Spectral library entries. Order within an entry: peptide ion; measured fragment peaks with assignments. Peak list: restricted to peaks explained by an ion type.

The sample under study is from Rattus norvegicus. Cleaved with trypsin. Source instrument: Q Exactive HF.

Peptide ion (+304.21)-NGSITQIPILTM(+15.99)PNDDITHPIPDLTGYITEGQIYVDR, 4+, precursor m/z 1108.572
110.071  770 = imm. H
136.076  270 = imm. Y
175.119  1544 = y1
183.149  2272 = int. IP-CO
211.144  1969 = int. IP
212.103  520 = int. PN
230.114  1473 = int. TQ
290.146  288 = y2
324.228  1081 = int. IPI
419.257  361 = b1
425.276  557 = int. PILT
442.157  410 = int. PNDD
476.279  411 = b2
535.315  390 = a3
545.301  1075 = b3-H2O
552.279  704 = y4
563.311  3545 = b3
572.312  449 = int. PILTM(+15.99)
648.401  674 = a4
656.289  248 = int. PNDDIT
658.384  1000 = b4-H2O
665.363  374 = y5
676.396  5078 = b4
749.448  213 = a5
759.433  4897 = b5-H2O
777.444  4060 = b5
850.443  2010 = y7
877.507  782 = a6
887.491  2242 = b6-H2O
905.502  9999 = b6
979.486  812 = y8
990.592  770 = a7
1001.565  238 = b7-NH3
1018.586  9857 = b7
1080.533  2481 = y9
1115.639  682 = b8
1193.619  1106 = y10
1228.725  731 = b9
1341.807  322 = b10
1356.682  383 = y11
1364.652  859 = y24-NH3^2
1413.193  432 = y25-NH3^2
1413.701  1515 = y12
1627.835  1455 = y14
1839.915  3330 = y16
2050.052  2307 = y18
2169.101  482 = y19-H2O
2181.186  274 = b18-CH4SO
2187.111  989 = y19
2288.159  419 = y20
2318.237  291 = b19-CH4SO
2401.242  614 = y21
2516.270  794 = y22
2631.295  248 = y23
2745.339  254 = y24
2842.393  7416 = y25
2925.434  792 = y26-CH4SO
2989.429  816 = y26
3026.480  1835 = y27-CH4SO
3072.461  265 = y27-H2O
3090.476  1361 = y27
3139.563  928 = y28-CH4SO
3203.563  651 = y28
3316.646  268 = y29
3349.699  3454 = y30-CH4SO
3395.683  710 = y30-H2O
3413.698  2744 = y30
Conf.: 99%

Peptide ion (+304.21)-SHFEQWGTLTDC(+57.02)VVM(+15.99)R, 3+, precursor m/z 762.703
110.071  1097 = imm. H
120.081  5170 = imm. F
159.092  2256 = imm. W
175.119  903 = y1
187.144  396 = int. TL-CO
215.139  207 = int. TL
240.098  252 = int. EQ-H2O
249.123  242 = int. FE-CO
258.109  301 = int. EQ
258.156  346 = y2-CH4SO
277.119  380 = int. FE
305.215  320 = whole tag
322.155  257 = y2
327.145  184 = int. WGT-H2O
345.156  201 = int. WGT
357.224  335 = y3-CH4SO
364.251  156 = a1
392.247  1659 = b1
405.177  480 = int. FEQ
421.223  410 = y3
456.293  233 = y4-CH4SO
501.311  3210 = a2
511.295  940 = b2-H2O
520.291  184 = y4
529.306  9945 = b2
616.324  2986 = y5-CH4SO
648.380  1644 = a3
676.374  4519 = b3
680.322  1219 = y5
731.351  1937 = y6-CH4SO
777.422  1889 = a4
795.347  998 = y6
805.417  9999 = b4
832.398  4807 = y7-CH4SO
878.384  166 = y7-H2O
896.396  2347 = y7
905.481  1861 = a5
915.465  517 = b5-H2O
933.475  9638 = b5
945.483  2915 = y8-CH4SO
1009.480  983 = y8
1046.530  2751 = y9-CH4SO
1091.561  1008 = a6
1102.528  165 = b6-NH3
1103.552  8036 = y10-CH4SO
1110.530  710 = y9
1119.555  1100 = b6
1149.540  381 = y10-H2O
1159.550  473 = b7-NH3
1167.550  2185 = y10
1176.577  3193 = b7
1249.630  155 = a8
1259.612  1952 = b8-H2O
1277.625  553 = b8
1289.632  3498 = y11-CH4SO
1335.624  156 = y11-H2O
1353.631  765 = y11
1372.695  192 = b9-H2O
1417.689  880 = y12-CH4SO
1464.668  189 = y12-NH3
1546.730  498 = y13-CH4SO
1693.807  162 = y14-CH4SO
Conf.: 99%

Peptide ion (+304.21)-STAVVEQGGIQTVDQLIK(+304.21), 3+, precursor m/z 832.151
173.128  298 = int. TV-CO
186.087  415 = int. QG
201.123  363 = int. TV
212.103  1203 = int. QT-H2O
228.134  212 = int. GGI
229.118  430 = int. VE
230.114  565 = int. QT
240.098  632 = int. EQ-H2O
242.150  418 = int. IQ
243.109  583 = int. QGG
244.093  675 = int. DQ
258.109  431 = int. EQ
297.120  348 = int. EQG-H2O
299.171  175 = int. GIQ
305.215  418 = whole tag
315.130  231 = int. EQG
339.166  271 = int. VEQ-H2O
343.161  322 = int. VDQ
356.193  382 = int. QGGI
357.177  664 = int. VEQ
372.151  285 = int. EQGG
392.247  447 = b1
444.209  551 = int. QTVD
451.320  8554 = y1
493.295  502 = b2
536.337  190 = a3
564.332  2737 = b3
564.404  8490 = y2
635.405  623 = a4
663.400  9706 = b4
677.489  3281 = y3
734.473  313 = a5
762.468  9999 = b5
787.535  207 = y4-H2O
788.520  1289 = y4-NH3
805.547  1789 = y4
863.515  423 = a6
891.511  7446 = b6
902.564  184 = y5-H2O
903.547  330 = y5-NH3
920.573  4802 = y5
991.574  337 = a7
1001.630  190 = y6-H2O
1019.568  3535 = b7
1019.645  1349 = y6
1058.578  588 = b8-H2O
1076.592  4929 = b8
1105.618  172 = a9
1115.599  604 = b9-H2O
1116.588  501 = b9-NH3
1120.690  1598 = y7
1133.613  7524 = b9
1218.702  1043 = a10
1228.686  241 = b10-H2O
1229.674  207 = b10-NH3
1230.737  226 = y8-H2O
1231.726  666 = y8-NH3
1246.697  3928 = b10
1248.750  804 = y8
1356.744  195 = b11-H2O
1374.757  716 = b11
1457.792  1701 = b12-H2O
1475.803  1021 = b12
1556.859  296 = b13-H2O
1913.027  272 = b16-H2O
1931.043  352 = b16
Conf.: 99%

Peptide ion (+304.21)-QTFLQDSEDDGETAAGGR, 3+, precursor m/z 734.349
112.087  689 = imm. R-NH3
120.081  9909 = imm. F
158.092  955 = y1-NH3
175.119  2938 = y1
187.071  688 = int. GE
199.071  1332 = int. SE-H2O
203.066  665 = int. DS
217.081  976 = int. SE
232.140  798 = y2
242.149  1737 = int. LQ
244.092  1926 = int. QD
272.135  1010 = y3-NH3
289.161  3985 = y3
305.214  3098 = whole tag
357.176  728 = int. LQD
360.199  2873 = y4
414.209  687 = y5-NH3
431.236  3251 = y5
433.272  4694 = b1
506.325  1110 = a2
516.310  3132 = b2-H2O
532.283  6453 = y6
534.320  9999 = b2
653.393  3506 = a3
661.325  1853 = y7
663.378  3175 = b3-H2O
718.347  9999 = y8
766.477  1400 = a4
794.472  9837 = b4
833.373  6300 = y9
922.530  3416 = b5
948.400  8860 = y10
1037.557  2702 = b6
1059.431  1306 = y11-H2O
1077.441  2585 = y11
1164.475  4034 = y12
1261.490  1605 = y13-H2O
1279.503  4914 = y13
1390.534  704 = y14-NH3
Conf.: 99%

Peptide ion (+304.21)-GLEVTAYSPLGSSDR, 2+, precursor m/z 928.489
175.119  785 = y1
362.236  303 = b1
447.325  123 = a2
475.320  269 = b2
521.231  143 = y5
576.367  110 = a3
604.363  731 = b3
675.436  106 = a4
703.431  514 = b4
714.342  201 = y7-NH3
731.368  440 = y7
804.479  368 = b5
818.400  362 = y8
857.505  120 = b6-H2O
875.516  461 = b6
981.464  361 = y9
1038.579  403 = b7
1052.501  435 = y10
1107.601  145 = b8-H2O
1125.611  424 = b8
1153.549  771 = y11
1252.618  687 = y12
1381.660  434 = y13
1494.745  278 = y14
1855.971  9999 = parent
Conf.: 99%